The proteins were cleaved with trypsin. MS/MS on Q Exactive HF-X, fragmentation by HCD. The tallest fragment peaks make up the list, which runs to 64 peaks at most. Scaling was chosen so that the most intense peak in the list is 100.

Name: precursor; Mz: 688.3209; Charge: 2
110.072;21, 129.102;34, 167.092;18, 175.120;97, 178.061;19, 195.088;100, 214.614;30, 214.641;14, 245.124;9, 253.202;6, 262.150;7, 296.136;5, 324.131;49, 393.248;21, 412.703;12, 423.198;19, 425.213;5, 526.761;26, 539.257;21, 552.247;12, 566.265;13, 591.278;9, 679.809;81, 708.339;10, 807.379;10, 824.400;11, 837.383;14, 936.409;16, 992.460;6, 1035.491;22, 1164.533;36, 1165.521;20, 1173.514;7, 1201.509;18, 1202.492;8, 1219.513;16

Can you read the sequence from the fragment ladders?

From precursor m/z 688.3209 and charge 2+, the neutral mass comes to 1374.627 Da.

Start at 19.018 (water plus a proton) and follow the y series from the C-terminus:
y1 175.120: +156.102 = R
y2 262.150: +87.030 = S
y3 425.213: +163.063 = Y
y4 539.257: +114.044 = N
y6 824.400: +285.143 = a gap that could be E + R, or V + W
Taking the last y ion from MH+ leaves 551.23 = unidentified residues

With a proton (1.007) as the starting point, the b ladder from the N-terminus reads:
b2 195.088: +194.081 = a gap that could be G + H
b3 324.131: +129.043 = E
b4 423.198: +99.067 = V
b5 552.247: +129.049 = E
b6 708.339: +156.092 = R
b7 837.383: +129.044 = E
b 1201.509: +364.126 = unidentified residues
Remainder from the last b ion to MH+ minus water: 156.11 = R

That gives [194.081]EVERENYSR; these steps do not settle the rest.

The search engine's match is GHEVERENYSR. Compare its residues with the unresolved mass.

GH weighs 194.080, for the gap of 194.081.
Peptide mass: 1374.628 Da (calculated).

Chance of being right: 99%
Peak identities:
- b2, 195.088
- y1, 175.120
- precursor-NH3++, 679.809
- b3, 324.131
- y9-NH3, 1164.533
- y8++, 526.761
- y8-NH3, 1035.491
- imm. H, 110.072
- y4, 539.257
- b4, 423.198
- b10, 1201.509
- a2, 167.092
- y7-NH3, 936.409
- b7, 837.383
- b5, 552.247
- y6++, 412.703
- y6, 824.400
- y6-NH3, 807.379
- b6, 708.339
- y2-NH3, 245.124
- y9++, 591.278
- y2, 262.150
- a3, 296.136
- y3, 425.213